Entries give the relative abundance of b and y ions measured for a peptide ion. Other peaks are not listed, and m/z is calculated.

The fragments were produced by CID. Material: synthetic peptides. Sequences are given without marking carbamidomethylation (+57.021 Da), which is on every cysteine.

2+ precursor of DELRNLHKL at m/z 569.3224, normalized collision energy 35
x: 245.077, relInt: 1, assignment: b2
x: 260.197, relInt: 7, assignment: y2
x: 312.695, relInt: 1, assignment: y5++
x: 358.161, relInt: 1, assignment: b3
x: 371.198, relInt: 1, assignment: b6++
x: 397.256, relInt: 3, assignment: y3
x: 439.728, relInt: 6, assignment: b7++
x: 447.288, relInt: 12, assignment: y7++
x: 503.775, relInt: 100, assignment: b8++
x: 510.340, relInt: 1, assignment: y4
x: 511.809, relInt: 15, assignment: y8++
x: 514.262, relInt: 1, assignment: b4
x: 624.383, relInt: 1, assignment: y5
x: 628.305, relInt: 1, assignment: b5
x: 741.389, relInt: 12, assignment: b6
x: 780.484, relInt: 1, assignment: y6
x: 878.448, relInt: 20, assignment: b7
x: 893.568, relInt: 1, assignment: y7
x: 1006.543, relInt: 1, assignment: b8

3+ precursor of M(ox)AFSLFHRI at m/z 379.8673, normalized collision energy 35
x: 132.102, relInt: 4, assignment: y1
x: 213.135, relInt: 6, assignment: y3++
x: 219.080, relInt: 12, assignment: b2
x: 286.669, relInt: 15, assignment: y4++
x: 288.203, relInt: 6, assignment: y2
x: 343.211, relInt: 16, assignment: y5++
x: 366.148, relInt: 6, assignment: b3
x: 386.727, relInt: 44, assignment: y6++
x: 425.262, relInt: 19, assignment: y3
x: 453.180, relInt: 1, assignment: b4
x: 460.261, relInt: 100, assignment: y7++
x: 495.780, relInt: 37, assignment: y8++
x: 503.750, relInt: 7, assignment: b8++
x: 566.264, relInt: 6, assignment: b5
x: 572.330, relInt: 10, assignment: y4
x: 685.414, relInt: 1, assignment: y5
x: 713.333, relInt: 1, assignment: b6
x: 772.446, relInt: 1, assignment: y6

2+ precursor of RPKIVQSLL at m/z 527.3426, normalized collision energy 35
x: 245.186, relInt: 10, assignment: y2
x: 248.174, relInt: 1, assignment: b4++
x: 254.161, relInt: 24, assignment: b2
x: 332.218, relInt: 5, assignment: y3
x: 361.737, relInt: 6, assignment: b6++
x: 382.256, relInt: 8, assignment: b3
x: 405.253, relInt: 11, assignment: b7++
x: 449.292, relInt: 2, assignment: y8++
x: 460.277, relInt: 7, assignment: y4
x: 461.795, relInt: 100, assignment: b8++
x: 495.340, relInt: 27, assignment: b4
x: 559.345, relInt: 4, assignment: y5
x: 594.409, relInt: 15, assignment: b5
x: 672.429, relInt: 1, assignment: y6
x: 722.467, relInt: 27, assignment: b6
x: 800.524, relInt: 9, assignment: y7
x: 809.499, relInt: 17, assignment: b7
x: 897.577, relInt: 3, assignment: y8
x: 922.583, relInt: 23, assignment: b8

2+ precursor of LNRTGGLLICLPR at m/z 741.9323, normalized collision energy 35
x: 228.134, relInt: 4, assignment: b2
x: 272.172, relInt: 19, assignment: y2
x: 300.167, relInt: 14, assignment: b6++
x: 384.235, relInt: 27, assignment: b3
x: 385.256, relInt: 17, assignment: y3
x: 386.231, relInt: 5, assignment: y6++
x: 413.251, relInt: 22, assignment: b8++
x: 471.284, relInt: 12, assignment: y8++
x: 485.283, relInt: 12, assignment: b4
x: 542.305, relInt: 17, assignment: b5
x: 545.286, relInt: 39, assignment: y4
x: 550.318, relInt: 16, assignment: y10++
x: 599.326, relInt: 34, assignment: b6
x: 606.350, relInt: 69, assignment: b11++
x: 628.369, relInt: 50, assignment: y11++
x: 658.370, relInt: 30, assignment: y5
x: 685.390, relInt: 51, assignment: y12++
x: 712.410, relInt: 30, assignment: b7
x: 771.455, relInt: 35, assignment: y6
x: 825.494, relInt: 26, assignment: b8
x: 884.539, relInt: 35, assignment: y7
x: 938.578, relInt: 36, assignment: b9
x: 941.560, relInt: 32, assignment: y8
x: 998.582, relInt: 74, assignment: y9
x: 1098.609, relInt: 26, assignment: b10
x: 1099.629, relInt: 100, assignment: y10
x: 1211.693, relInt: 62, assignment: b11
x: 1255.730, relInt: 3, assignment: y11
x: 1308.746, relInt: 15, assignment: b12

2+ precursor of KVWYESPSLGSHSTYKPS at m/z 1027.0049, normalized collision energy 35
x: 331.198, relInt: 2, assignment: y3
x: 414.250, relInt: 2, assignment: b3
x: 482.230, relInt: 1, assignment: y9++
x: 494.261, relInt: 1, assignment: y4
x: 538.772, relInt: 1, assignment: y10++
x: 545.782, relInt: 1, assignment: b9++
x: 574.293, relInt: 1, assignment: b10++
x: 577.313, relInt: 3, assignment: b4
x: 582.288, relInt: 1, assignment: y11++
x: 595.309, relInt: 2, assignment: y5
x: 630.815, relInt: 1, assignment: y12++
x: 674.331, relInt: 1, assignment: y13++
x: 682.341, relInt: 4, assignment: y6
x: 686.338, relInt: 1, assignment: b12++
x: 706.356, relInt: 12, assignment: b5
x: 738.852, relInt: 2, assignment: y14++
x: 780.378, relInt: 4, assignment: b14++
x: 793.388, relInt: 14, assignment: b6
x: 819.400, relInt: 4, assignment: y7
x: 820.384, relInt: 2, assignment: y15++
x: 861.910, relInt: 22, assignment: b15++
x: 890.441, relInt: 2, assignment: b7
x: 906.432, relInt: 3, assignment: y8
x: 913.423, relInt: 17, assignment: y16++
x: 925.957, relInt: 100, assignment: b16++
x: 962.957, relInt: 11, assignment: y17++
x: 963.453, relInt: 13, assignment: y9
x: 974.484, relInt: 14, assignment: b17++
x: 977.473, relInt: 3, assignment: b8
x: 1076.537, relInt: 3, assignment: y10
x: 1090.557, relInt: 9, assignment: b9
x: 1147.578, relInt: 4, assignment: b10
x: 1163.569, relInt: 3, assignment: y11
x: 1234.610, relInt: 3, assignment: b11
x: 1260.622, relInt: 29, assignment: y12
x: 1347.654, relInt: 19, assignment: y13
x: 1371.669, relInt: 7, assignment: b12
x: 1458.701, relInt: 7, assignment: b13
x: 1476.697, relInt: 7, assignment: y14
x: 1559.749, relInt: 3, assignment: b14
x: 1639.760, relInt: 6, assignment: y15
x: 1722.812, relInt: 9, assignment: b15
x: 1825.839, relInt: 2, assignment: y16
x: 1850.907, relInt: 3, assignment: b16
x: 1924.908, relInt: 1, assignment: y17

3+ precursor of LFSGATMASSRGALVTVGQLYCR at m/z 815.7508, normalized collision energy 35
x: 261.160, relInt: 1, assignment: b2
x: 306.152, relInt: 1, assignment: y4++
x: 335.150, relInt: 13, assignment: y2
x: 348.192, relInt: 1, assignment: b3
x: 370.181, relInt: 1, assignment: y5++
x: 405.213, relInt: 1, assignment: b4
x: 448.226, relInt: 4, assignment: y7++
x: 476.250, relInt: 2, assignment: b5
x: 498.213, relInt: 42, assignment: y3
x: 548.284, relInt: 3, assignment: y9++
x: 555.274, relInt: 6, assignment: b11++
x: 577.298, relInt: 1, assignment: b6
x: 583.785, relInt: 4, assignment: b12++
x: 611.297, relInt: 16, assignment: y4
x: 619.303, relInt: 12, assignment: b13++
x: 640.345, relInt: 5, assignment: y11++
x: 668.856, relInt: 12, assignment: y12++
x: 675.845, relInt: 23, assignment: b14++
x: 708.339, relInt: 7, assignment: b7
x: 725.380, relInt: 48, assignment: b15++
x: 739.356, relInt: 24, assignment: y5
x: 775.903, relInt: 26, assignment: b16++
x: 779.376, relInt: 19, assignment: b8
x: 790.422, relInt: 8, assignment: y14++
x: 796.377, relInt: 100, assignment: y6
x: 825.438, relInt: 9, assignment: b17++
x: 853.948, relInt: 14, assignment: b18++
x: 866.408, relInt: 5, assignment: b9
x: 869.457, relInt: 6, assignment: y16++
x: 895.445, relInt: 18, assignment: y7
x: 917.978, relInt: 17, assignment: b19++
x: 934.977, relInt: 11, assignment: y17++
x: 953.440, relInt: 9, assignment: b10
x: 974.520, relInt: 62, assignment: b20++
x: 985.501, relInt: 7, assignment: y18++
x: 996.493, relInt: 40, assignment: y8
x: 1021.020, relInt: 3, assignment: y19++
x: 1049.530, relInt: 5, assignment: y20++
x: 1056.051, relInt: 34, assignment: b21++
x: 1093.046, relInt: 45, assignment: y21++
x: 1095.562, relInt: 12, assignment: y9
x: 1109.541, relInt: 8, assignment: b11
x: 1136.067, relInt: 29, assignment: b22++
x: 1166.562, relInt: 3, assignment: b12
x: 1166.580, relInt: 3, assignment: y22++
x: 1208.646, relInt: 5, assignment: y10
x: 1237.599, relInt: 7, assignment: b13
x: 1279.683, relInt: 1, assignment: y11
x: 1336.704, relInt: 2, assignment: y12
x: 1350.683, relInt: 5, assignment: b14
x: 1449.752, relInt: 8, assignment: b15
x: 1550.800, relInt: 1, assignment: b16
x: 1649.868, relInt: 1, assignment: b17
x: 1706.889, relInt: 1, assignment: b18
x: 1868.947, relInt: 1, assignment: y17

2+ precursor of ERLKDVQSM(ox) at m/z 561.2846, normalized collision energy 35
x: 166.053, relInt: 10, assignment: y1
x: 253.085, relInt: 65, assignment: y2
x: 264.169, relInt: 1, assignment: b4++
x: 286.151, relInt: 8, assignment: b2
x: 362.171, relInt: 2, assignment: y6++
x: 371.216, relInt: 4, assignment: b6++
x: 381.144, relInt: 18, assignment: y3
x: 399.235, relInt: 7, assignment: b3
x: 435.246, relInt: 9, assignment: b7++
x: 478.762, relInt: 34, assignment: b8++
x: 480.212, relInt: 44, assignment: y4
x: 496.763, relInt: 67, assignment: y8++
x: 527.330, relInt: 40, assignment: b4
x: 595.239, relInt: 6, assignment: y5
x: 642.357, relInt: 100, assignment: b5
x: 723.334, relInt: 12, assignment: y6
x: 741.425, relInt: 44, assignment: b6
x: 836.418, relInt: 11, assignment: y7
x: 869.484, relInt: 89, assignment: b7
x: 956.516, relInt: 22, assignment: b8
x: 992.519, relInt: 1, assignment: y8